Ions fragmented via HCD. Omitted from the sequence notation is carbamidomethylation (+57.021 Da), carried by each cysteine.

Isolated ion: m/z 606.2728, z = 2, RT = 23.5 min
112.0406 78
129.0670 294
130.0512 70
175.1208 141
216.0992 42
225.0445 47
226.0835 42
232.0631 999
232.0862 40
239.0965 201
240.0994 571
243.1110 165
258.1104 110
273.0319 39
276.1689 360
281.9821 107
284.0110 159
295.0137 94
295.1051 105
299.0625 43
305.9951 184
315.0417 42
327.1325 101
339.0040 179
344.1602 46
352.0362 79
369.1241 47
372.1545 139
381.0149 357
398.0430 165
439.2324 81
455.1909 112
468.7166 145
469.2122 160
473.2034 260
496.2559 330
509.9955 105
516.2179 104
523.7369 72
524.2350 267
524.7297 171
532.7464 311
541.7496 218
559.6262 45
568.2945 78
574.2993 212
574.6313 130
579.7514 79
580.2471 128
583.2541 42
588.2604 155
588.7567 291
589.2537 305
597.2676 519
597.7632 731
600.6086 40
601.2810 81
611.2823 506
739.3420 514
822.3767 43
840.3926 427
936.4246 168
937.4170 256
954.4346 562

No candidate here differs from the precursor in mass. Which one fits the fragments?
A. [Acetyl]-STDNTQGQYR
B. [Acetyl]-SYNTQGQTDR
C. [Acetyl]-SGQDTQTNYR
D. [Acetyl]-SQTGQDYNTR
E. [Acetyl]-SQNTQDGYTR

Answer E: [Acetyl]-SQNTQDGYTR.

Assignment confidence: firm, 99%
Peak assignments: 175.12: y(1), 276.17: y(2), 439.23: y(3), 496.26: y(4), 611.28: y(5), 739.34: y(6), 840.39: y(7), 954.43: y(8), 541.75: y(9)^2, 130.05: b(1), 258.11: b(2), 372.15: b(3), 473.20: b(4), 822.38: y(7)-H2O, 936.42: y(8)-H2O, 937.42: y(8)-NH3, 468.72: y(8)-H2O^2, 469.21: y(8)-NH3^2, 532.75: y(9)-H2O^2, 240.10: b(2)-H2O, 455.19: b(4)-H2O, 583.25: b(5)-H2O, 344.16: a(3), 597.27: parent-H2O^2, 597.76: parent-NH3^2, 216.10: int(NT), 243.11: int(QN)